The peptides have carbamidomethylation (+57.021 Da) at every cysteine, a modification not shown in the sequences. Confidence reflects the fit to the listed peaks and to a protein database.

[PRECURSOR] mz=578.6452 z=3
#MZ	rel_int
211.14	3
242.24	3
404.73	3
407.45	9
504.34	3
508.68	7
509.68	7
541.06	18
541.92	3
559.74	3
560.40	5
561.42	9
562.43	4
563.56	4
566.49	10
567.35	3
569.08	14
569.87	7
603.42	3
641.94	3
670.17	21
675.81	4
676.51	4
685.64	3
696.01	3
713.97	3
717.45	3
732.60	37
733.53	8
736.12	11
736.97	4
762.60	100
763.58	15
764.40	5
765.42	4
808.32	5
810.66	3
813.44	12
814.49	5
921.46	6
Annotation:
504.34 y4
603.42 y5
813.44 y7
407.45 y7^2
685.64 y11^2
713.97 y12^2
762.60 y13^2
541.06 y14^3
211.14 b2
808.32 b7
404.73 b7^2
921.46 b8
566.49 b10^2
814.49 y7 iso1
Suggested sequence: LPPGPWCIPLVGHYK 99%
PTMs: only the fixed ones | Elemental formula: C84H124N20O18S | Share of listed intensity explained: 49% | Bond coverage: 8 of 14 | Precursor neutral mass: 1732.914 Da | Order not fixed by the main ion series: P5-C7, P9-L10, G12-K15

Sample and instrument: The sample was sourced from Magallana gigas. Conditions of this sample: material: gill mitochondria; extract: phosphoprotein-enriched mitochondrial proteins. The proteins were cleaved with trypsin. Fragmented using CID. Low-resolution MS/MS; allow 0.5 m/z on fragment masses.